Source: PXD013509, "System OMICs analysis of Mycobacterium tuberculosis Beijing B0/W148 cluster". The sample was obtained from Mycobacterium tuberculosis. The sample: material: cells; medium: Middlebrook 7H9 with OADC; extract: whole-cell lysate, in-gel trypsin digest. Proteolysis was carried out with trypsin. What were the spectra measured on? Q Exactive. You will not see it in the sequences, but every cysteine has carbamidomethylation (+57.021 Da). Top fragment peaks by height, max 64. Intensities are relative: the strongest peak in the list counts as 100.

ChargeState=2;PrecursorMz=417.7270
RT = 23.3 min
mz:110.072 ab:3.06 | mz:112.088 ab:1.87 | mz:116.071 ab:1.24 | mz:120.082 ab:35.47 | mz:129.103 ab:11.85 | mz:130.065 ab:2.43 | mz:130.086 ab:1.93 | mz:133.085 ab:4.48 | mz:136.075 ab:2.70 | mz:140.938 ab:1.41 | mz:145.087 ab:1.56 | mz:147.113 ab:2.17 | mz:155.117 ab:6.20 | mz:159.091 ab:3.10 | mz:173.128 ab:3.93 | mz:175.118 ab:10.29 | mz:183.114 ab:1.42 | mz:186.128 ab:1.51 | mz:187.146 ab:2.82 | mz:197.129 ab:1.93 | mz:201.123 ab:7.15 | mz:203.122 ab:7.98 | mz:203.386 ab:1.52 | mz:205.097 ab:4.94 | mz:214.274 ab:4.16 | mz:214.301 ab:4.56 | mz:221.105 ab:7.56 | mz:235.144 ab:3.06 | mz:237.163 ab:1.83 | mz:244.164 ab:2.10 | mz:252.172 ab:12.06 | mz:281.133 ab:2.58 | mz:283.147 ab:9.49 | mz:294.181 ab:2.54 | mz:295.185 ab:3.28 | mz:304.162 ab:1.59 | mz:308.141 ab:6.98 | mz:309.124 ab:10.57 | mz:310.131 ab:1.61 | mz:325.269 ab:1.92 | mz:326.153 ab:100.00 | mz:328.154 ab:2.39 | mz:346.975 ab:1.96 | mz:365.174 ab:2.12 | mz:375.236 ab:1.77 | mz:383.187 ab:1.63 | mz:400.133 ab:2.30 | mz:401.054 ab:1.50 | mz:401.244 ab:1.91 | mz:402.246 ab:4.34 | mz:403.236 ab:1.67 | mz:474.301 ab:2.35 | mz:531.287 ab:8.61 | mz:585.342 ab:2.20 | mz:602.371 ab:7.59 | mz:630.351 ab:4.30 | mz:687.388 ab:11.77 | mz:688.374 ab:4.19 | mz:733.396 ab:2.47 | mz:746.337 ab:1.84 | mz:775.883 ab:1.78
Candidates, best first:
1. FGVEQVR	99%
PTMs: none; Chemical formula: C37H59N11O11; Precursor mass error: -0.1 ppm; Matched intensity: 23%; Bonds covered: 5 of 6; Measured neutral mass: 833.439 Da; Order not shown by the fragments: Q5-V6
Matched peaks:
112.088	imm(R-NH3)
120.082	imm(F)
175.118	y1
205.097	b2
304.162	b3
402.246	y3
531.287	y4
630.351	y5
687.388	y6